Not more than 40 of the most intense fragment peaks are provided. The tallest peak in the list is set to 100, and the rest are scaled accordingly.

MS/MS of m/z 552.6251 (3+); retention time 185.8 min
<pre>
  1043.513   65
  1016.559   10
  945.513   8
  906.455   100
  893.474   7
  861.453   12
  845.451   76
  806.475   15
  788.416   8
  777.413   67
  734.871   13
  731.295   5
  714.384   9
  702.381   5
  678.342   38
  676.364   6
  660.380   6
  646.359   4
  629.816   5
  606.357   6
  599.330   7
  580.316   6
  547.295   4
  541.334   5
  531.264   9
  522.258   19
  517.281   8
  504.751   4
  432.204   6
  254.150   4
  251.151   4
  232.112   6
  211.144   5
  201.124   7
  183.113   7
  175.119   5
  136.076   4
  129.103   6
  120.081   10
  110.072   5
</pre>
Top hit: EVASILHEVFVC(+57.02)PR
Match confidence: 99%
Modifications: carbamidomethylation on C12; Elemental formula: C74H118N20O21S; Calculated mass: 1654.8501 Da; Precursor error: +2.0 ppm; Explained intensity: 60%; Backbone bonds with an ion: 8 of 13; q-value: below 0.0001; Protein: DNA-directed RNA polymerase subunit (BN1205_104680, V4YU85); Species: Toxoplasma gondii; Order not shown by the fragments: E1-V2, A3-L6, C12-P13
Fragment annotation:
175.119  y1
432.204  y3
531.264  y4
678.342  y5
777.413  y6
906.455  y7
1043.513  y8
522.258  y8 2+
714.384  y12 2+
861.453  b8-H2O
201.124  a2
251.151  int(LH)
110.072  H immonium
120.081  F immonium

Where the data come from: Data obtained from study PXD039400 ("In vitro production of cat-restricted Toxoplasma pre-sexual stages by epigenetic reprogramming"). Species in the dataset: Homo sapiens and Toxoplasma gondii RH. Sample details: strain: RH AP2XII-1 mAID / AP2XI-2 mAID; material: infected human foreskin fibroblast cells; genotype: AP2XII-1 and AP2XI-2 conditional double knockdown (auxin-inducible degron); treatment: indole-3-acetic acid (AP2 depletion); time: 48 h; medium: DMEM with 10% fetal bovine serum. Proteolytic enzyme: trypsin. The spectra were recorded on Q Exactive HF.